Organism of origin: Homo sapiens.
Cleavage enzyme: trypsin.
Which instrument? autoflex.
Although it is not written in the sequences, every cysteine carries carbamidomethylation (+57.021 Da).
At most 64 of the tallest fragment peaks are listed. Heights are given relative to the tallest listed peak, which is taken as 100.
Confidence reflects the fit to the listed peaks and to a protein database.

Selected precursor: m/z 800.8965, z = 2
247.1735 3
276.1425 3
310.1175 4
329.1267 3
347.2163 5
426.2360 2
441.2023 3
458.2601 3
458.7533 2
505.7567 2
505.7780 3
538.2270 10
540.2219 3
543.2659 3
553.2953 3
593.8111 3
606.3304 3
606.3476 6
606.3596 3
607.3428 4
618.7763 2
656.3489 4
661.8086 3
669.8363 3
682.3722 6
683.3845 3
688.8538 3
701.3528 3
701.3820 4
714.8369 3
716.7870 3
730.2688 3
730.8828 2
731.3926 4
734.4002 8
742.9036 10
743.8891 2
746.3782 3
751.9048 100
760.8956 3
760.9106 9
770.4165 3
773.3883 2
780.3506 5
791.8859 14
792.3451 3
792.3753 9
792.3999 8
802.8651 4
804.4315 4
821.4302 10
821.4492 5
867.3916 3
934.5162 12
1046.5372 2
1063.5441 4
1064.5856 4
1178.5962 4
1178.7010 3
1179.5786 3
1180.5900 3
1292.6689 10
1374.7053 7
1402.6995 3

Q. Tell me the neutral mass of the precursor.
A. It comes to 1599.778 Da, via (m/z − 1.00728) × 2.

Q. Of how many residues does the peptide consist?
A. Residue count: 14.

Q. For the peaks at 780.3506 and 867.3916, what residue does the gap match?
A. Between the peaks lies a gap of 87.0410, matching serine (S), for which the residue mass is 87.0320.

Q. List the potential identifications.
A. KT(+79.97)LDELSQGTTTVK [99%]

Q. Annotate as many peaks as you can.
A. 751.90: prec-H3PO4++, 791.89: prec-H2O++, 934.52: y9, 538.23: b4, 821.43: y8, 792.38: prec-NH3++, 734.40: y7, 1374.71: y13-H3PO4, 606.35: y6, 682.37: b6-H3PO4, 780.35: b6, 310.12: b2, 1178.60: y11, 1063.54: y10, 867.39: b7, 1046.54: y10-NH3, 618.78: b11-H2O++, 458.75: y9-H2O++

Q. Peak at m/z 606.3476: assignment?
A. m/z 606.3476 is assigned as y6, that is, the last 6 residues (GTTTVK), charge 1+.

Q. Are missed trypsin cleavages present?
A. 1, namely after K1.

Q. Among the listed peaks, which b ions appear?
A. b2, b4, b6 and b7.

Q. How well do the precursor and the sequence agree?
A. The computed m/z is 800.8951; the error is therefore +1.7 ppm.